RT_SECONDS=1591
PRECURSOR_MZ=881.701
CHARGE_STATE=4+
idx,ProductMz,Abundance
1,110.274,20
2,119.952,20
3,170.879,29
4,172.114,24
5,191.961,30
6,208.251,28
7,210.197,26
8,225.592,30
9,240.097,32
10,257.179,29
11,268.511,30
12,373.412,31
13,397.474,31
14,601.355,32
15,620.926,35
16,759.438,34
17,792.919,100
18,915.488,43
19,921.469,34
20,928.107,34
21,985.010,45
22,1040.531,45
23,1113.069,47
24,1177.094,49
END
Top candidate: [+229.1629]-GLNSWQQQQQQQQQPQQQQQQPRPPPR
Conf.: 60%
Competing matches: something else - 40%
Ions assigned:
m/z 601.355: b4
m/z 792.919: y13++
m/z 915.488: b6
m/z 985.010: y16++
m/z 1040.531: y17-NH3++
m/z 1113.069: y18++
m/z 1177.094: y19++

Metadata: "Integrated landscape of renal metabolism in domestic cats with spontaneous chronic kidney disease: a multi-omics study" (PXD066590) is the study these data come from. Sample species: Felis catus. Conditions of this sample: material: kidney medulla. Digestion enzyme: trypsin. Instrument | Orbitrap Fusion Lumos.